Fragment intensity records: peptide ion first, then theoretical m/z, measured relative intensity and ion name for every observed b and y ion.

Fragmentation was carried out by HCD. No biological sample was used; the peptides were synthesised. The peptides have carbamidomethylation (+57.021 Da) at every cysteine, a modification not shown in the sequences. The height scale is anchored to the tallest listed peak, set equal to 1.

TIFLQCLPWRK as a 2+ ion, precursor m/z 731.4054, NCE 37
147.113; 0.03 (y(1))
215.139; 1.00 (b(2))
303.214; 0.10 (y(2))
362.207; 0.39 (b(3))
475.292; 0.04 (b(4))
489.293; 0.05 (y(3))
494.263; 0.03 (y(7) 2+)
550.805; 0.03 (y(8) 2+)
586.346; 0.83 (y(4))
603.350; 0.01 (b(5))
624.340; 0.05 (y(9) 2+)
699.430; 0.26 (y(5))
763.381; 0.01 (b(6))
859.461; 0.69 (y(6))
973.518; 0.05 (b(8))
987.519; 0.64 (y(7))
1100.603; 0.37 (y(8))
1247.672; 0.48 (y(9))
1315.698; 0.01 (b(10))
1360.756; 0.01 (y(10))

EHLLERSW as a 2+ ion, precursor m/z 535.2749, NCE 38
205.097; 0.20 (y(1))
267.109; 0.71 (b(2))
292.129; 0.10 (y(2))
380.193; 0.19 (b(3))
389.714; 0.01 (b(6) 2+)
433.230; 0.03 (b(7) 2+)
448.230; 0.17 (y(3))
470.754; 0.13 (y(7) 2+)
493.277; 0.01 (b(4))
577.273; 0.27 (y(4))
690.357; 0.86 (y(5))
803.441; 1.00 (y(6))
940.500; 0.01 (y(7))

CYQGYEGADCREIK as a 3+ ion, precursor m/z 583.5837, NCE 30
147.113; 0.30 (y(1))
260.197; 0.14 (y(2))
324.101; 0.28 (b(2))
353.189; 0.12 (y(5) 2+)
410.703; 0.05 (y(6) 2+)
452.160; 0.14 (b(3))
474.732; 0.21 (y(8) 2+)
539.253; 0.17 (y(9) 2+)
620.785; 0.12 (y(10) 2+)
649.296; 1.00 (y(11) 2+)
713.325; 0.81 (y(12) 2+)
794.857; 0.21 (y(13) 2+)
820.398; 0.10 (y(6))
948.457; 0.11 (y(8))

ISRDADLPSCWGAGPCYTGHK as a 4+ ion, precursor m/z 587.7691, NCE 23
147.113; 0.02 (y(1))
201.123; 0.02 (b(2))
303.156; 0.01 (y(5) 2+)
329.661; 0.08 (b(6) 2+)
341.193; 0.02 (y(3))
357.224; 0.01 (b(3))
386.203; 0.07 (b(7) 2+)
411.854; 0.01 (y(11) 3+)
431.697; 0.09 (y(7) 2+)
434.730; 0.09 (b(8) 2+)
442.241; 0.03 (y(4))
460.208; 0.14 (y(8) 2+)
465.197; 0.05 (y(12) 3+)
472.251; 0.01 (b(4))
478.246; 0.04 (b(9) 2+)
495.727; 0.04 (y(9) 2+)
524.237; 0.27 (y(10) 2+)
526.559; 1.00 (y(14) 3+)
543.289; 0.02 (b(5))
558.261; 0.05 (b(10) 2+)
564.254; 0.05 (y(15) 3+)
605.304; 0.06 (y(5))
617.277; 0.30 (y(11) 2+)
651.301; 0.02 (b(11) 2+)
658.315; 0.51 (b(6))
697.292; 0.18 (y(12) 2+)
740.808; 0.27 (y(13) 2+)
743.841; 0.02 (b(14) 2+)
745.662; 0.03 (y(20) 3+)
771.400; 0.65 (b(7))
789.335; 0.61 (y(14) 2+)
845.877; 0.01 (y(15) 2+)
862.388; 0.04 (y(7))
919.409; 0.06 (y(8))
955.484; 0.03 (b(9))
990.446; 0.01 (y(9))
1047.468; 0.04 (y(10))
1115.515; 0.03 (b(10))
1233.547; 0.01 (y(11))

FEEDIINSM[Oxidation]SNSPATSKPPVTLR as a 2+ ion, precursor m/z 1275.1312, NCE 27
175.119; 0.10 (y(1))
277.118; 0.03 (b(2))
288.203; 0.03 (y(2))
389.251; 0.08 (y(3))
521.188; 0.06 (b(4))
585.372; 0.07 (y(5))
634.272; 0.11 (b(5))
682.425; 1.00 (y(6))
747.356; 0.04 (b(6))
810.520; 0.07 (y(7))
844.935; 0.02 (y(16) 2+)
861.399; 0.04 (b(7))
897.552; 0.07 (y(8))
901.957; 0.07 (y(17) 2+)
948.431; 0.02 (b(8))
958.499; 0.08 (y(18) 2+)
998.599; 0.05 (y(9))
1015.041; 0.14 (y(19) 2+)
1072.554; 0.04 (y(20) 2+)
1095.466; 0.02 (b(9))
1137.076; 0.06 (y(21) 2+)
1166.689; 0.17 (y(11))
1253.721; 0.09 (y(12))
1367.764; 0.04 (y(13))
1383.573; 0.07 (b(12))
1454.796; 0.09 (y(14))
1601.832; 0.03 (y(15))
1688.864; 0.04 (y(16))
1802.906; 0.06 (y(17))
1867.838; 0.08 (b(17))

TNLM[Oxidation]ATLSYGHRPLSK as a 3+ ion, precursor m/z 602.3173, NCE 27
147.113; 0.06 (y(1))
216.098; 0.67 (b(2))
234.145; 0.02 (y(2))
329.182; 0.16 (b(3))
397.735; 0.04 (y(7) 2+)
444.282; 0.08 (y(4))
476.217; 0.07 (b(4))
479.267; 0.04 (y(8) 2+)
522.783; 0.11 (y(9) 2+)
579.325; 0.14 (y(10) 2+)
600.383; 0.04 (y(5))
629.849; 0.36 (y(11) 2+)
665.367; 1.00 (y(12) 2+)
737.442; 0.03 (y(6))
738.885; 0.83 (y(13) 2+)
794.463; 0.08 (y(7))
795.427; 0.97 (y(14) 2+)
852.448; 0.10 (y(15) 2+)
957.526; 0.04 (y(8))
1044.558; 0.07 (y(9))
1157.643; 0.01 (y(10))

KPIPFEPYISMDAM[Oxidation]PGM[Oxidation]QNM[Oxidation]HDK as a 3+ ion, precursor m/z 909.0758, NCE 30
147.113; 0.16 (y(1))
226.155; 0.21 (b(2))
262.140; 0.14 (y(2))
339.239; 0.82 (b(3))
399.199; 0.12 (y(3))
496.700; 0.04 (y(8) 2+)
543.305; 0.11 (b(9) 2+)
545.226; 1.00 (y(9) 2+)
546.234; 0.26 (y(4))
583.360; 0.04 (b(5))
586.821; 0.06 (b(10) 2+)
618.744; 0.08 (y(10) 2+)
654.263; 0.05 (y(11) 2+)
660.277; 0.12 (y(5))
709.855; 0.40 (b(12) 2+)
712.403; 0.30 (b(6))
745.373; 0.14 (b(13) 2+)
788.336; 0.12 (y(6))
818.891; 0.06 (b(14) 2+)
867.417; 0.08 (b(15) 2+)
972.519; 0.30 (b(8))
992.392; 0.10 (y(8))
1007.412; 0.13 (y(17) 2+)
1085.603; 0.38 (b(9))
1089.445; 0.98 (y(9))
1172.635; 0.11 (b(10))
1193.994; 0.06 (y(20) 2+)
1303.676; 0.10 (b(11))
1418.702; 0.14 (b(12))
1489.740; 0.18 (b(13))
1636.775; 0.11 (b(14))

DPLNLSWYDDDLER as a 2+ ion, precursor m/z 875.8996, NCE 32
175.119; 0.18 (y(1))
213.087; 0.32 (b(2))
304.162; 0.04 (y(2))
326.171; 0.29 (b(3))
417.246; 0.26 (y(3))
440.214; 0.45 (b(4))
532.273; 0.22 (y(4))
553.298; 0.20 (b(5))
640.330; 0.05 (b(6))
647.299; 0.28 (y(5))
762.326; 0.20 (y(6))
818.386; 0.02 (y(13) 2+)
826.409; 0.02 (b(7))
925.390; 0.48 (y(7))
1111.469; 0.52 (y(8))
1198.501; 1.00 (y(9))
1311.585; 0.38 (y(10))
1425.628; 0.36 (y(11))
1538.712; 0.07 (y(12))

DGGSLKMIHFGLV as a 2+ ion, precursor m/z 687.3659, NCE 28
118.086; 0.01 (y(1))
173.056; 0.04 (b(2))
230.077; 0.07 (b(3))
231.170; 0.09 (y(2))
288.192; 0.03 (y(3))
317.109; 0.14 (b(4))
435.260; 0.12 (y(4))
470.239; 0.55 (b(9) 2+)
472.773; 0.03 (y(8) 2+)
529.315; 0.03 (y(9) 2+)
543.774; 0.20 (b(10) 2+)
558.288; 0.06 (b(6))
572.284; 1.00 (b(11) 2+)
601.342; 0.05 (y(11) 2+)
628.826; 0.46 (b(12) 2+)
629.852; 0.18 (y(12) 2+)
685.403; 0.04 (y(6))
689.329; 0.10 (b(7))
802.413; 0.27 (b(8))
816.444; 0.12 (y(7))
939.472; 0.34 (b(9))
944.539; 0.17 (y(8))
1057.623; 0.06 (y(9))
1086.540; 0.03 (b(10))
1143.562; 0.04 (b(11))

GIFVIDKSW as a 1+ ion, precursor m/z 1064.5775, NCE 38
171.113; 0.19 (b(2))
205.097; 0.03 (y(1))
292.129; 0.05 (y(2))
318.181; 1.00 (b(3))
417.250; 0.15 (b(4))
420.224; 0.07 (y(3))
530.334; 0.01 (b(5))
535.251; 0.03 (y(4))
648.335; 0.01 (y(5))
747.404; 0.01 (y(6))
860.488; 0.02 (b(8))

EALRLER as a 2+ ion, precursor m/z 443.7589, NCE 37
175.119; 1.00 (y(1))
201.087; 0.25 (b(2))
287.177; 0.06 (y(4) 2+)
304.162; 0.25 (y(2))
343.719; 0.07 (y(5) 2+)
379.238; 0.48 (y(6) 2+)
417.246; 0.59 (y(3))
470.272; 0.17 (b(4))
583.356; 0.10 (b(5))
712.399; 0.24 (b(6))

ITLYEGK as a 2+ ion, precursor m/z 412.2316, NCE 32
147.113; 0.11 (y(1))
204.134; 1.00 (y(2))
215.139; 0.59 (b(2))
305.166; 0.01 (y(5) 2+)
328.223; 0.01 (b(3))
333.177; 0.76 (y(3))
355.690; 0.01 (y(6) 2+)
496.240; 0.93 (y(4))
609.324; 0.78 (y(5))
710.372; 0.90 (y(6))

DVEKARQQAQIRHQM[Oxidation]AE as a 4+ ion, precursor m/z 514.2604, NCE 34
148.060; 0.65 (y(1))
215.103; 0.27 (b(2))
219.098; 0.25 (y(2))
344.145; 0.02 (b(3))
350.193; 0.04 (b(6) 2+)
366.133; 0.06 (y(3))
414.222; 0.02 (b(7) 2+)
423.230; 0.43 (b(11) 3+)
475.264; 0.07 (b(12) 3+)
478.251; 0.04 (b(8) 2+)
520.950; 0.58 (b(13) 3+)
528.267; 0.06 (y(13) 3+)
543.277; 0.04 (b(5))
563.636; 1.00 (b(14) 3+)
570.965; 0.20 (y(14) 3+)
577.799; 0.04 (b(10) 2+)
612.648; 0.54 (b(15) 3+)
613.980; 0.49 (y(15) 3+)
636.327; 0.13 (b(16) 3+)
647.002; 0.02 (y(16) 3+)
712.392; 0.17 (b(12) 2+)
780.921; 0.14 (b(13) 2+)
791.897; 0.03 (y(13) 2+)
844.951; 0.04 (b(14) 2+)

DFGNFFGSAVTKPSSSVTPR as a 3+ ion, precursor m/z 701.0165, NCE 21
373.219; 0.02 (y(3))
415.722; 0.08 (y(8) 2+)
434.167; 0.13 (b(4))
479.769; 0.03 (y(9) 2+)
530.293; 0.07 (y(10) 2+)
579.828; 0.08 (y(11) 2+)
581.235; 0.14 (b(5))
615.346; 0.09 (y(12) 2+)
636.306; 0.04 (b(12) 2+)
658.862; 0.10 (y(13) 2+)
687.373; 0.77 (y(14) 2+)
728.304; 0.07 (b(6))
733.384; 0.04 (y(7))
760.907; 1.00 (y(15) 2+)
830.437; 0.21 (y(8))
834.441; 0.44 (y(16) 2+)